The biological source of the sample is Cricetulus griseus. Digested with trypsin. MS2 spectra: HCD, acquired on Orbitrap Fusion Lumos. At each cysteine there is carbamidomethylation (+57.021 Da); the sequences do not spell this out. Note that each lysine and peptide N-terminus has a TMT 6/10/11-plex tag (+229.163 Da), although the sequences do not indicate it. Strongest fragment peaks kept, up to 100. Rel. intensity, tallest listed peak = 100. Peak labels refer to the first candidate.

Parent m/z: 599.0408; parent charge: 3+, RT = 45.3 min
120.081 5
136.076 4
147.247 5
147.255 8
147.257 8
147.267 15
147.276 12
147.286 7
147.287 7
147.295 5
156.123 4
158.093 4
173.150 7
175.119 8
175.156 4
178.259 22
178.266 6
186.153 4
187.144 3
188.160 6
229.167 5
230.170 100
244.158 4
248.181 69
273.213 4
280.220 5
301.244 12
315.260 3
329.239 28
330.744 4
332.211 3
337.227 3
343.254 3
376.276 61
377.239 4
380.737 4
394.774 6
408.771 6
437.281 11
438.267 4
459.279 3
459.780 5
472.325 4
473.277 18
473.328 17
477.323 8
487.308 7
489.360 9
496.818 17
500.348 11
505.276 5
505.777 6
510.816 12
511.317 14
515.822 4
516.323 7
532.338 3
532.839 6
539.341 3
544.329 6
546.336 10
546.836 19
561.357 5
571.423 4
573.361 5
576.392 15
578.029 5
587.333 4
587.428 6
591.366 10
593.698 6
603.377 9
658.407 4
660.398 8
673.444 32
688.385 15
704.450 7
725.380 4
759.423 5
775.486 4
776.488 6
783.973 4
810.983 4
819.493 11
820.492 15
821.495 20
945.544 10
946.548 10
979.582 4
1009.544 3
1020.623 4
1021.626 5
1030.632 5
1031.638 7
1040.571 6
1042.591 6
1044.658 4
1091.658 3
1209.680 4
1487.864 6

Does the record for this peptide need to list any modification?
No, none.

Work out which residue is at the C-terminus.
K = lysine.

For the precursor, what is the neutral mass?
1794.101 Da, from (m/z − 1.00728) × 3.

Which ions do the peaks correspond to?
F immonium (120.081), tag ion (230.170), y1 (376.276), b3^2+ (408.771), b4^2+ (437.281), y2 (477.323), b5^2+ (510.816), b5^2+ 13C (511.317), b6^2+ (546.336), y3-H2O (573.361), b1 (587.428), y3 (591.366), y4 (704.450), y5 (775.486), y7 (979.582), b5 (1020.623), b5 13C (1021.626), b6 (1091.658)

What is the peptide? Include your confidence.
KTQGFALNTK (near certain)

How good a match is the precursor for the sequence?
Using the theoretical m/z of 599.0397, one obtains an error of +1.9 ppm.

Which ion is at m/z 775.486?
m/z 775.486 corresponds to y5, i.e. the last 5 residues (ALNTK), charge 1+.

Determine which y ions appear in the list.
y1, y2, y3, y4, y5 and y7.